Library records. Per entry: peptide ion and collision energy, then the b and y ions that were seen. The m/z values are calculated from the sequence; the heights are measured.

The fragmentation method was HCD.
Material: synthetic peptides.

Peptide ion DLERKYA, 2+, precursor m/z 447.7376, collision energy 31
229.118 [190] b2
253.118 [240] y2
269.161 [50] y4 2+
333.682 [80] y5 2+
358.161 [20] b3
381.213 [100] y3
390.224 [440] y6 2+
403.214 [350] b6 2+
514.262 [140] b4
537.314 [250] y4
642.357 [629] b5
666.357 [999] y5
779.441 [50] y6

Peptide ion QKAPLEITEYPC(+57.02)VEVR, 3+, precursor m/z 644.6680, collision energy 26
175.119 [20] y1
274.187 [50] y2
334.192 [10] b6 2+
380.195 [380] y6 2+
390.734 [30] b7 2+
403.230 [30] y3
441.258 [40] b8 2+
461.726 [140] y7 2+
502.298 [30] y4
505.779 [70] b9 2+
576.771 [10] y9 2+
587.311 [30] b10 2+
633.313 [20] y10 2+
635.838 [10] b11 2+
662.329 [70] y5
667.377 [80] b6
759.382 [999] y6
780.461 [50] b7
879.443 [30] b15 2+
881.509 [20] b8
922.445 [240] y7
1010.552 [120] b9
1051.488 [110] y8
1152.535 [60] y9
1173.615 [40] b10

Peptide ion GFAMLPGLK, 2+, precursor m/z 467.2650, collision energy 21
147.113 [10] y1
205.097 [390] b2
276.134 [250] b3
317.218 [10] y3
365.220 [90] y7 2+
407.175 [40] b4
414.271 [190] y4
438.754 [30] y8 2+
520.259 [40] b5
527.355 [240] y5
658.396 [450] y6
729.433 [999] y7
787.417 [10] b8